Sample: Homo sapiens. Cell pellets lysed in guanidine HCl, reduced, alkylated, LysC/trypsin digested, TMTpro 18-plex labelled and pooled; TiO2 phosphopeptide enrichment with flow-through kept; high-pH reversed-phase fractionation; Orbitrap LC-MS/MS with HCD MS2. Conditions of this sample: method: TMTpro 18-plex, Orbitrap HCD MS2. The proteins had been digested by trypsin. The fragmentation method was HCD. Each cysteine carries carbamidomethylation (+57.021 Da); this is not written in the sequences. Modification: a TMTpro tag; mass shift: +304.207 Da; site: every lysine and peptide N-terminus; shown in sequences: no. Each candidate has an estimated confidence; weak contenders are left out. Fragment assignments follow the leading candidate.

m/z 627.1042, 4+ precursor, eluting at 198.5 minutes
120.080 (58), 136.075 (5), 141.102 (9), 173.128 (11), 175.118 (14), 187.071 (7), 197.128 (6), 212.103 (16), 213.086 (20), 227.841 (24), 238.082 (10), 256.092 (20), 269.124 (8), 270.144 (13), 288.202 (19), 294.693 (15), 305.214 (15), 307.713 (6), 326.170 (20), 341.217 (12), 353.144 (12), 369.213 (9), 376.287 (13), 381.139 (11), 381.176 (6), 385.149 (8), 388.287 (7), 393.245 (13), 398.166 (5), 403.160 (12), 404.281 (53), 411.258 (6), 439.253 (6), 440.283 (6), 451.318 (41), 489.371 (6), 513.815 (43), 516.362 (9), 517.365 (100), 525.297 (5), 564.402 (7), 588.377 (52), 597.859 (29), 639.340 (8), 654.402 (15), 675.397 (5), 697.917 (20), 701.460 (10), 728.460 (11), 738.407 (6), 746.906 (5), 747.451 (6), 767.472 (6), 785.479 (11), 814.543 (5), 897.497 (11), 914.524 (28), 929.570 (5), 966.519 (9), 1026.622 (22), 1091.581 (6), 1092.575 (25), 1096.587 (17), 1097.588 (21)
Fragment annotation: 451.318 y1 | 588.377 y2 | 294.693 y2(2+) | 701.460 y3 | 814.543 y4 | 929.570 y5 | 1026.622 y6 | 513.815 y6(2+) | 746.906 y10(2+) | 404.281 b1 | 517.365 b2 | 728.460 b4 | 785.479 b5 | 914.524 b6 | 597.859 y8-H3PO4(2+) | 654.402 y9-H3PO4(2+) | 697.917 y10-H3PO4(2+) | 747.451 y11-H3PO4(2+) | 767.472 b5-H2O | 897.497 b6-NH3 | 376.287 a1 | 489.371 a2 | 187.071 int(GE) | 197.128 int(VP) | 212.103 int(PN) | 213.086 int(PD) | 269.124 int(PNG) | 326.170 int(PDL) | 398.166 int(PNGE) | 439.253 int(PDLI) | 305.214 cleaved tag
Best match: VLPNGEVSLS(ph)VPDLIHK
Conf.: 0.98
Runners-up: nothing close
Molecular formula: C98[13C]14H188N23[15N]4O34P
Calculated monoisotopic mass: 2504.3901 Da
Precursor mass error: -0.9 ppm
Explained intensity: 60%
Cleavages seen: 12 of 16
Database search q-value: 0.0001
Measured neutral mass: 2504.388 Da